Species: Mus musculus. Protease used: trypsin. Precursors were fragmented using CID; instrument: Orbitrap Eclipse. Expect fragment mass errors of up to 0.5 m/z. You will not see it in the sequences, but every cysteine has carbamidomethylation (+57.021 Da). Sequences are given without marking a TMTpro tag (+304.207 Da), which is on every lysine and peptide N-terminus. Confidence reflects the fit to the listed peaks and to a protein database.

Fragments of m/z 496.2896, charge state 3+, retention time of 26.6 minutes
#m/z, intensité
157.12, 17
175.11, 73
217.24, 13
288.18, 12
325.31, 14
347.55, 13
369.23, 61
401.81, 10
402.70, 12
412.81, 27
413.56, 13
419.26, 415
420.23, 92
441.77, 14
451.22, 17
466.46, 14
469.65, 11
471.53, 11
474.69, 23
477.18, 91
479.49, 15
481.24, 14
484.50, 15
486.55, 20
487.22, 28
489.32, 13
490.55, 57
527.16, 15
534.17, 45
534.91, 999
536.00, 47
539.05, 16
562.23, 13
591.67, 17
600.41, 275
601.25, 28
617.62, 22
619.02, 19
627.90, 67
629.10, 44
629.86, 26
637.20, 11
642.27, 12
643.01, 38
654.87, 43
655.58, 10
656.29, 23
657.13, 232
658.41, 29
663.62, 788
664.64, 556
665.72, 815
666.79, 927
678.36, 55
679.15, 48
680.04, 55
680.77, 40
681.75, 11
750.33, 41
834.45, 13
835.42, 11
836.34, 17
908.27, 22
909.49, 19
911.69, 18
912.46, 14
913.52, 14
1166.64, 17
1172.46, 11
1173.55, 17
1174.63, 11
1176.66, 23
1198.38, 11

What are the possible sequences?
KSEDMLR (confidence 0.99)

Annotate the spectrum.
175.11 y1 +R, 419.26 y3 +ML, 534.17 y4 +D, 750.33 y6 +SE, 369.23 b1 2+ +K, 412.81 b2 2+ +S, 477.18 b3 2+ +E, 534.91 b4 2+ +D, 600.41 b5 2+ +M, 657.13 b6 2+ +L, 420.23 y3 iso1